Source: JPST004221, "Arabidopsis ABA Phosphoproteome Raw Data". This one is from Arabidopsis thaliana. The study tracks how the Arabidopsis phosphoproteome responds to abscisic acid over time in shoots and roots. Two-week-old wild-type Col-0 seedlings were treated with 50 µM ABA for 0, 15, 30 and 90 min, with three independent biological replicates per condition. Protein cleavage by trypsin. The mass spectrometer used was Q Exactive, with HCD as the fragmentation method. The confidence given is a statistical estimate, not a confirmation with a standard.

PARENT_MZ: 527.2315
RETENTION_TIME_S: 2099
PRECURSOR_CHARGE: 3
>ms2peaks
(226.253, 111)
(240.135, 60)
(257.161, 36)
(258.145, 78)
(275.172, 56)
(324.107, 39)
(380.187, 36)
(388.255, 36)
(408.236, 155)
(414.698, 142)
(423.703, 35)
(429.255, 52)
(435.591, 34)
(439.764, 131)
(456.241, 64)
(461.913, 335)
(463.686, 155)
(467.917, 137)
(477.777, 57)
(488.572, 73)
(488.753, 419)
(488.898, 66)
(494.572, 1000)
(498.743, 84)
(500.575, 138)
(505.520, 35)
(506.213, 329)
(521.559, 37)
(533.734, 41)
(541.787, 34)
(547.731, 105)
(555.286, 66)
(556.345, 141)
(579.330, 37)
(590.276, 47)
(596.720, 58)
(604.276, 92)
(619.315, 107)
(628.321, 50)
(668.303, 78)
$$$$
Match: RS(ph)LS(ph)PRS(ph)PALQK
Est. probability: 99%
PTMs: phosphorylation on S2, phosphorylation on S4 and phosphorylation on S7
Chemical formula: C57H105N20O26P3
Precursor mass error: +0.3 ppm
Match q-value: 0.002
Organism: Arabidopsis thaliana
Order not shown by the fragments: R1-S2, L3-S4, P5-S7, P8-A9, Q11-K12
Identified fragments:
| m/z | ion |
|---|---|
| 257.161 | y(2)-H2O |
| 258.145 | y(2)-NH3 |
| 275.172 | y(2) |
| 324.107 | b(2) |
| 380.187 | b(6)-H3PO4++ |
| 388.255 | y(3) |
| 439.764 | y(8)-H3PO4++ |
| 463.686 | b(7)-H3PO4++ |
| 488.753 | y(8)++ |
| 494.572 | precursor-H3PO4+++ |
| 506.213 | b(4)-H3PO4 |
| 521.559 | precursor-NH3+++ |
| 547.731 | b(9)-H3PO4++ |
| 556.345 | y(5) |
| 596.720 | b(9)++ |
| 604.276 | b(10)-H3PO4++ |
| 668.303 | b(11)-H3PO4++ |